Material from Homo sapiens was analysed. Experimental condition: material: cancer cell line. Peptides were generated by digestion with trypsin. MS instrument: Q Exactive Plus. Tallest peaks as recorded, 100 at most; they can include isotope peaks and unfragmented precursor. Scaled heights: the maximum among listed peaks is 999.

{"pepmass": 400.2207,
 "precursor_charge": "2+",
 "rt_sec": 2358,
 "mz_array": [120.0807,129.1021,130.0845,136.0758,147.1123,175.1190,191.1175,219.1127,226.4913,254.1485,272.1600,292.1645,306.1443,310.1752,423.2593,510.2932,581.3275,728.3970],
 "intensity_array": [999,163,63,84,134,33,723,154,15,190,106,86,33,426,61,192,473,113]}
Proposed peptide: AFASIYK
Match confidence: 99%
Alternatives: none
Mods: none; Molecular formula: C39H58N8O10; Error: -0.9 ppm; Matched intensity: 99%; Backbone bonds with an ion: 6 of 6; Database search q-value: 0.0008; Source protein: Transketolase (TKT, P29401); Position in protein: 168-174; Species: Homo sapiens; Neutral mass: 798.427 Da; Cleavage: one end was not made by the enzyme; Residues whose order the peaks leave open: none
Peak labels: immonium F at 120.0807 | a(2) at 191.1175 | y(5) at 581.3275 | y(2) at 310.1752 | y(4) at 510.2932 | internal ASI-H2O at 254.1485 | y(1)-H2O at 129.1021 | b(2) at 219.1127 | y(1) at 147.1123 | y(6) at 728.3970 | internal ASI at 272.1600 | y(2)-H2O at 292.1645 | immonium Y at 136.0758 | y(1)-NH3 at 130.0845 | y(3) at 423.2593 | internal FAS at 306.1443